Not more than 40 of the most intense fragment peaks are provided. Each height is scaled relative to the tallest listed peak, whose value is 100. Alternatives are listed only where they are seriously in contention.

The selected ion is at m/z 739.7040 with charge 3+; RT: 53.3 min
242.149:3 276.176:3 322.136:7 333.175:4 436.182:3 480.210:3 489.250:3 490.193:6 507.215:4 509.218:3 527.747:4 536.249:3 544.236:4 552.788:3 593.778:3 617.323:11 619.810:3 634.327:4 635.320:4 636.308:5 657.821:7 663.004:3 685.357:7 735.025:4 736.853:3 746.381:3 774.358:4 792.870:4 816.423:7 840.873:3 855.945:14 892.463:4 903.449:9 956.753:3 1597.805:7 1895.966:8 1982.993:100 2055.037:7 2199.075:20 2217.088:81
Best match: YASNALQTTHNLSAQGNLGEK, probability 0.99
Modifications: none
Formula: C93H149N29O34
Monoisotopic mass: 2216.0822 Da
Bond coverage: 11 of 20
Neutral mass: 2216.090 Da
Order not shown by the fragments: Y1-A2, Q7-T9, H10-L12, G16-L18, G19-K21
Assignments:
333.18  y3 +GEK
617.32  y6 +GNL
816.42  y8 +AQ
903.45  y9 +S
634.33  y12 2+ +HNL
1597.81  y15 +QTT
855.95  y16 2+ +L
1895.97  y18 +NA
1982.99  y19 +S
322.14  b3 +YAS
436.18  b4 +N
507.22  b5 +A
657.82  b12 2+
736.85  b14 2+ +SA
490.19  b5-NH3
2217.09  p
242.15  int. LQ

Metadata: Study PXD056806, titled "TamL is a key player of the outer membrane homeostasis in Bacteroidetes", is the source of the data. The biological source of the sample is Flavobacterium johnsoniae. Sample details: medium: CYE medium. The protein sample was treated with trypsin for digestion. These spectra were measured on timsTOF Pro.